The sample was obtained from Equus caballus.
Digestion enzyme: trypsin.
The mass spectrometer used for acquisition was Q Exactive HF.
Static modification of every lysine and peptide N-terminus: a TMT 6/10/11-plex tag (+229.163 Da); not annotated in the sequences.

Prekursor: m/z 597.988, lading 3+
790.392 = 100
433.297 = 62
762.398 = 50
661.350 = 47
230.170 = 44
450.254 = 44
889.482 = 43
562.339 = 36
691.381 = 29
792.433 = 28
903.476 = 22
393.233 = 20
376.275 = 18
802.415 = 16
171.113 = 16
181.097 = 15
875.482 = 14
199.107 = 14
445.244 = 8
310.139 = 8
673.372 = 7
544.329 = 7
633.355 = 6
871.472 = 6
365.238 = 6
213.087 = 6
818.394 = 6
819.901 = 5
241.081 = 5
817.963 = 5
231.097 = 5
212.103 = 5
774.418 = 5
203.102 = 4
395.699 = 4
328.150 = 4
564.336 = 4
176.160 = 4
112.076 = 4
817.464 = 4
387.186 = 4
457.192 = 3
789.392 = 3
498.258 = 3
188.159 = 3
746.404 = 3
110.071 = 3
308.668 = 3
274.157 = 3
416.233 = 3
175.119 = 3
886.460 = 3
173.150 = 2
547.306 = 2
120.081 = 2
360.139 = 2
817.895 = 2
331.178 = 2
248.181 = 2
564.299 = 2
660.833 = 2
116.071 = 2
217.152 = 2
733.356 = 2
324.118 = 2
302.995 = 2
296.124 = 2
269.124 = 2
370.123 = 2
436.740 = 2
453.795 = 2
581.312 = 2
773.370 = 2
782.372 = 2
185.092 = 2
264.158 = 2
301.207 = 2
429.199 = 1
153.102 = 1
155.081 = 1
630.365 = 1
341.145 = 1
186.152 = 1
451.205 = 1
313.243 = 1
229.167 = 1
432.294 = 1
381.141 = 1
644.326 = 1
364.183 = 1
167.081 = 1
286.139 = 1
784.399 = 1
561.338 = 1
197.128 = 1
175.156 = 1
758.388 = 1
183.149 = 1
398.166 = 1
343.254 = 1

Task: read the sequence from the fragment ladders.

Neutral precursor mass: 1790.942 Da, from m/z 597.988 at charge 3+.

In the y series, reading runs from the C-terminus and begins at water plus a proton (19.018):
y1 376.275: +357.257 = K(+229.16)
y2 433.297: +57.022 = G
y3 562.339: +129.042 = E
y4 691.381: +129.042 = E
y5 792.433: +101.052 = T
y6 889.482: +97.049 = P
What is left from the last y ion to MH+: 902.47 = residues left unassigned

b ions read from the N-terminal end; the starting point is a proton (1.007):
b1 393.233: +392.226 = Y with the terminal +229.16
b2 450.254: +57.021 = G
b3 547.306: +97.052 = P
b4 661.350: +114.044 = N
b5 790.392: +129.042 = E
b6 903.476: +113.084 = L/I

The matched peptide reads YGPNELPTEEGK and has a calculated mass of 1790.946 Da. Telling L from I takes more than these masses.

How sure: 99%
Matched peaks:
ion	m/z
internal GP	155.081
internal PT-CO	171.113
internal PT-H2O	181.097
internal PT	199.107
internal TE-CO	203.102
internal PN	212.103
internal TE-H2O	213.087
y2 2+	217.152
cleaved tag	230.170
internal TE	231.097
internal GPN	269.124
internal PTE-H2O	310.139
internal PTE	328.150
internal PNE	341.145
internal TEE	360.139
a1	365.238
y1	376.275
b1	393.233
internal GPNE	398.166
y2	433.297
y6 2+	445.244
b2	450.254
internal PTEE	457.192
y3-H2O	544.329
b3	547.306
y3	562.339
a4	633.355
b4-NH3	644.326
b4	661.350
y4-H2O	673.372
y4	691.381
a5	762.398
b5-NH3	773.370
y5-H2O	774.418
b5	790.392
y5	792.433
y6-H2O	871.472
a6	875.482
y6	889.482
b6	903.476